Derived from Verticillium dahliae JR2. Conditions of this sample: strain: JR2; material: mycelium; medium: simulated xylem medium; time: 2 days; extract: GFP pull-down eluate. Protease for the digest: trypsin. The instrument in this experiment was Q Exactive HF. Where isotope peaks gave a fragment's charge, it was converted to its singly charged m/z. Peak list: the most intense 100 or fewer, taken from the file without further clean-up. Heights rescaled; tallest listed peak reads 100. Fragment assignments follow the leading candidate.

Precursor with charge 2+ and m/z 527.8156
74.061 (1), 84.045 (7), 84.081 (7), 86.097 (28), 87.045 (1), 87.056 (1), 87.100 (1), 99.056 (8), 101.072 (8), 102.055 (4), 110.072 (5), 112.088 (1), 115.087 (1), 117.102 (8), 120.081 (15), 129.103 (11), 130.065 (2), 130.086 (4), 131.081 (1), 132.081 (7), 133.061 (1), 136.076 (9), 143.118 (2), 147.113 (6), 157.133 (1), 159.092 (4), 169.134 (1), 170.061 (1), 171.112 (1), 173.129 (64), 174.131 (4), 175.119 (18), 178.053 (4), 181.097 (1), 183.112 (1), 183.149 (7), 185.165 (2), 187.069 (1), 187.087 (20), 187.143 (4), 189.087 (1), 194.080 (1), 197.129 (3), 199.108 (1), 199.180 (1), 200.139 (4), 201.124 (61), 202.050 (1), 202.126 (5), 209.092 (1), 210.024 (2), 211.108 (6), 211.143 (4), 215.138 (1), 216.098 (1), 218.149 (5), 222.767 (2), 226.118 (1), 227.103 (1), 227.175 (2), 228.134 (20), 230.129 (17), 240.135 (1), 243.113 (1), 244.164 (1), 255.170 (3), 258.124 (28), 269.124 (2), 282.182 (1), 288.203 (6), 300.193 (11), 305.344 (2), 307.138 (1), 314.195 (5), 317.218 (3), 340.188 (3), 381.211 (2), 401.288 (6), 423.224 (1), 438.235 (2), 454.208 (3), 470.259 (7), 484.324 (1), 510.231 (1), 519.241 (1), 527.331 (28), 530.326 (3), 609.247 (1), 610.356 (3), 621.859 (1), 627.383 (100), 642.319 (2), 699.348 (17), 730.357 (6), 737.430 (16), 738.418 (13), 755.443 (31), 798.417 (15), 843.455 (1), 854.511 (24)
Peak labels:
ion	m/z
y1	175.119
y2	288.203
y3	401.288
y4	530.326
y5	627.383
y5 2+	314.195
y6	755.443
y7	854.511
b2	201.124
b3	300.193
y5-NH3	610.356
y6-H2O	737.430
y6-NH3	738.418
b2-H2O	183.112
b3-H2O	282.182
a2	173.129
internal PE-CO	199.108
internal IL-CO	199.180
internal VQ-CO	200.139
internal PE-H2O	209.092
internal QP	226.118
internal PE	227.103
internal IL	227.175
internal VQ	228.134
internal PEI	340.188
immonium E-H2O	84.045
immonium L/I	86.097
immonium Q	101.072
immonium E	102.055
immonium R-NH3	112.088
immonium L/I isotope	87.100
a2 isotope	174.131
b2 isotope	202.126
Candidate: SLVQPEILR
Estimated probability: 99%
Backbone bonds with an ion: 7 of 8; Source protein: 40S ribosomal protein S16 (BJF96_g1881, A0A2J8CCU4); Position in protein: 37-45; Protein's organism: Verticillium dahliae; Peptide ends: one end was not made by the enzyme; Residues the ladder does not order: S1-L2